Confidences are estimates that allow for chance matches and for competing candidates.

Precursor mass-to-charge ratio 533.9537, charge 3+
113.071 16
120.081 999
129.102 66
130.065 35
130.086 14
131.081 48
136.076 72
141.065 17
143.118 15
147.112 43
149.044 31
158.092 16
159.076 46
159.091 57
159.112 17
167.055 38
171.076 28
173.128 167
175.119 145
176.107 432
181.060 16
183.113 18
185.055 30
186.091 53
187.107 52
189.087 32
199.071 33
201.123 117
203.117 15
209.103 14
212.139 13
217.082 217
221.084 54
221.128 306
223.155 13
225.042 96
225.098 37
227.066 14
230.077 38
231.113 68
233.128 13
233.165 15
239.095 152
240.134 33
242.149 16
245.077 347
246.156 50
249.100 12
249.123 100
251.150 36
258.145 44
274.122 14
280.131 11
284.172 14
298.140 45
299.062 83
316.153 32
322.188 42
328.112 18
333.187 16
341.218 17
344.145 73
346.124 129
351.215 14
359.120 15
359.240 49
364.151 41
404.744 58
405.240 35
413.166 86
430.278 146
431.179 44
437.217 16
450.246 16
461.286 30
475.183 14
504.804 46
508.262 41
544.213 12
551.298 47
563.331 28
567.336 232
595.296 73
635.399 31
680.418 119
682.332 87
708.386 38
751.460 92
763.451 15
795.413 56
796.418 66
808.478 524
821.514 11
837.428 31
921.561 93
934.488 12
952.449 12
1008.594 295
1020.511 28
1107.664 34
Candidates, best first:
#1 FTDEVSIGALHAIAR, probability 99%
Modified residues: none; Molecular formula: C71H114N20O22; Matched intensity: 67%; Protein: Subtilisin-like protease (LOC100811937, A0A0R0FFE9); Precursor neutral mass: 1598.839 Da
Peak assignments: immonium F at 120.081, y1-NH3 at 158.092, internal VS-CO at 159.112, internal SI-CO at 173.128, y1 at 175.119, internal SI-H2O at 183.113, internal VS at 187.107, internal TD-CO at 189.087, internal TD-H2O at 199.071, internal SI at 201.123, internal HA at 209.103, internal TD at 217.082, a2 at 221.128, internal LH-CO at 223.155, internal DE-H2O at 227.066, b2-H2O at 231.113, internal IGA at 242.149, internal DE at 245.077, y2 at 246.156, b2 at 249.123, internal LH at 251.150, y5++ at 284.172, internal EVS-H2O at 298.140, internal EVS at 316.153, internal ALH at 322.188, internal TDE-H2O at 328.112, internal DEV at 344.145, internal TDE at 346.124, y3 at 359.240, b3 at 364.151, y8++ at 404.744, y4 at 430.278, internal DEVS at 431.179, y9++ at 461.286, b4-H2O at 475.183, y10++ at 504.804, y5 at 567.336, y6 at 680.418, y7 at 751.460, y8 at 808.478, y9 at 921.561, y10 at 1008.594, y11 at 1107.664
Another precursor seems to contribute: GTVDGFSHIMFATGR, charge 3, m/z 532.59; its peaks: b2 at 159.076, b3 at 258.145, y3 at 333.187, y5 at 551.298, y6 at 682.332, y7 at 795.413

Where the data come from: Species of origin: Glycine max. The sample: material: leaf; setting: growth chamber, vermiculite; time: 28 days after planting. Proteins were proteolysed with trypsin. The instrument in this experiment was Q Exactive HF.